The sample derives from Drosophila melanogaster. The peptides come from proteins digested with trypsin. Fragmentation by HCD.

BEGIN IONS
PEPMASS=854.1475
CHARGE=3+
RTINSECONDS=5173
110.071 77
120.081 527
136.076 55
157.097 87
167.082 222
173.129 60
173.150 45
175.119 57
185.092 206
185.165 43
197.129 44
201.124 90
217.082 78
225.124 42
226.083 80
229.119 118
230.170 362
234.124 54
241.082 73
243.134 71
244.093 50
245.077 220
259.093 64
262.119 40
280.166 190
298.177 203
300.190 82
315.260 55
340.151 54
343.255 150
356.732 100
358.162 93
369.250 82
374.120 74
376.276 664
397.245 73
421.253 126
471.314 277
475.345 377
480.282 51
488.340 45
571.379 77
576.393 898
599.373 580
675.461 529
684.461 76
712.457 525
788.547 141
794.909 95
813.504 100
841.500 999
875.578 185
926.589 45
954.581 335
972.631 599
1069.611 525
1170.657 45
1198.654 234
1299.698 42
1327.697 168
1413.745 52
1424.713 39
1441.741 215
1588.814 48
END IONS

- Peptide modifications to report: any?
  Affirmative: a TMT 6/10/11-plex tag on the N-terminus and a TMT 6/10/11-plex tag on K18.

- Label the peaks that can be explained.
  376.276: y(1) | 475.345: y(2) | 576.393: y(3) | 675.461: y(4) | 788.547: y(5) | 875.578: y(6) | 972.631: y(7) | 343.255: b(1) | 471.314: b(2) | 599.373: b(3) | 712.457: b(4) | 841.500: b(5) | 954.581: b(6) | 1069.611: b(7) | 1198.654: b(8) | 1327.697: b(9) | 1441.741: b(10) | 1588.814: b(11) | 1424.713: b(10)-NH3 | 315.260: a(1) | 571.379: a(3) | 684.461: a(4) | 813.504: a(5) | 926.589: a(6) | 1170.657: a(8) | 1299.698: a(9) | 1413.745: a(10) | 157.097: int(PS-CO) | 167.082: int(PS-H2O) | 173.129: int(SL-CO) | 185.092: int(PS) | 201.124: int(SL) | 217.082: int(DE-CO) | 225.124: int(LE-H2O) | 226.083: int(EN-H2O) | 229.119: int(LD) | 234.124: int(NF-CO) | 241.082: int(EE-H2O) | 243.134: int(LE) | 244.093: int(EN) | 245.077: int(DE) | 259.093: int(EE) | 262.119: int(NF) | 280.166: int(PSL-H2O) | 298.177: int(PSL) | 300.190: int(SLV) | 340.151: int(ELD-H2O) | 358.162: int(ELD) | 374.120: int(DEE) | 397.245: int(PSLV) | 120.081: imm(F) | 230.170: intact tag

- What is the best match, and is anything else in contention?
  [TMT6plex]-LQQLELDEENFPSLVTVK[TMT6plex], probability 0.99

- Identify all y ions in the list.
  y1, y2, y3, y4, y5, y6 and y7.

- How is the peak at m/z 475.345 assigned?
  The annotation at m/z 475.345 is y(2), which stands for the last 2 residues (VK), charge 1+.

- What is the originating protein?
  Bystin (bys, P51406), residues 59 to 76.